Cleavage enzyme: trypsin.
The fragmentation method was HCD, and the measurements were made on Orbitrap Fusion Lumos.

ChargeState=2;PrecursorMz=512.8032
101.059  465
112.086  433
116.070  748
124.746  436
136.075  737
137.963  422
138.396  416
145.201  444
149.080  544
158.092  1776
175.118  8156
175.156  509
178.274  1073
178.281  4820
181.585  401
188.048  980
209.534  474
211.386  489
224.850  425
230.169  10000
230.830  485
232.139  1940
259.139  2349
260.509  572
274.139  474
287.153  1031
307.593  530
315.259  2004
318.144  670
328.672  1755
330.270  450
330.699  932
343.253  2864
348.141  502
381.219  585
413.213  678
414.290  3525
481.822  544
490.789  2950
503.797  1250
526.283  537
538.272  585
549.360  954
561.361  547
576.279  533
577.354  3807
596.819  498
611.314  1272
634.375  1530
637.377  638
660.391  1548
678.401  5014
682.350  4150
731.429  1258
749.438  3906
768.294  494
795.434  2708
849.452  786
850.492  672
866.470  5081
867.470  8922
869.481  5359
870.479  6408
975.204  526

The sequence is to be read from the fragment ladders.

At charge 2+, a precursor m/z of 512.8032 gives a neutral mass of 1023.592 Da.

y series, read from the C-terminus, starting from water plus a proton (19.018):
y1 175.118: +156.100 = R
y? 611.314: +436.196 = residues not identified by this step
y? 682.350: +71.036 = A
From the last y ion up to MH+: 342.25 = L/I with the terminal +229.16

b fragments, read from the N-terminus, starting with one proton (1.007):
b1 343.253: +342.246 = L/I with the terminal +229.16
b2 414.290: +71.037 = A
b3 577.354: +163.064 = Y
b4 678.401: +101.047 = T
b5 749.438: +71.037 = A
b6 850.492: +101.054 = T
Gap from the last b ion to MH+ - H2O: 156.10 = R

Assigned peptide [TMT6plex]-LAYTATR, theoretical mass 1023.592 Da. Caveat: nothing in these steps tells L from I.

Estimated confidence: almost certain, 99%
Peak labels:
mz,ion
175.118,y1 +R
611.314,y5
682.350,y6 +A
343.253,b1 +[TMT6plex]-L
414.290,b2 +A
577.354,b3 +Y
678.401,b4 +T
749.438,b5 +A
850.492,b6 +T
158.092,y1-NH3
259.139,y2-NH3
660.391,b4-H2O
731.429,b5-H2O
315.259,a1
549.360,a3
503.797,precursor-H2O++
274.139,int(TAT)
112.086,immonium R-NH3
136.075,immonium Y
230.169,intact tag